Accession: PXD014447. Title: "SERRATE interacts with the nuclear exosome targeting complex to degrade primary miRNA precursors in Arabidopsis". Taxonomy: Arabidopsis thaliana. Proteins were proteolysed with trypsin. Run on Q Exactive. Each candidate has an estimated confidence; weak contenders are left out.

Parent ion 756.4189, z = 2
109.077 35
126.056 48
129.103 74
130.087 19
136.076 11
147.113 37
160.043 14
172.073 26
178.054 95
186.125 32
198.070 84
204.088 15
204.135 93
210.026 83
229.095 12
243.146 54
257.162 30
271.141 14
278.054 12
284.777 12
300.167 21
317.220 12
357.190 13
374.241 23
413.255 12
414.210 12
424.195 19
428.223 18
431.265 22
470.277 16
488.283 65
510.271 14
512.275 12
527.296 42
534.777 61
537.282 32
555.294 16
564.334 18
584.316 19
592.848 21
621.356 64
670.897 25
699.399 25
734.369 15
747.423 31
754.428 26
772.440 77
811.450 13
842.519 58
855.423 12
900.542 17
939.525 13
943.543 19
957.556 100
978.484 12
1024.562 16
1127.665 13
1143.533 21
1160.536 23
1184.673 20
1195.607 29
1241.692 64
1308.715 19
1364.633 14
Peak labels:
ion	m/z
y1 +K	147.113
y2 +G	204.135
y3 +I	317.220
y4 +G	374.241
y5 +G	431.265
y6 +G	488.283
y10	772.440
y11 +K	900.542
y12 +G	957.556
y14 +GI	1127.665
y14++	564.334
y15 +G	1184.673
y15++	592.848
y16 +G	1241.692
y16++	621.356
y17++ +V	670.897
y18++ +G	699.399
b3 +GGG	172.073
b4 +V	271.141
b8	555.294
b14	1024.562
b17 +GGG	1195.607
b18 +I	1308.715
y1-H2O	129.103
y1-NH3	130.087
y2-H2O	186.125
b7-H2O	424.195
b8-H2O	537.282
a4	243.146
a8	527.296
prec-H2O++	747.423
internal GKGG	300.167
Likeliest peptide: GGGVGGGIGKGGGIGGGIGK
Estimated confidence: firm
Other possibilities: none
Mods: none; Molecular formula: C63H110N22O21; Calculated mass: 1510.8216 Da; Cleavages seen: 14 of 19; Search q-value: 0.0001; From protein: Transmembrane protein (KRATOS, Q9LW52); Organism: Arabidopsis thaliana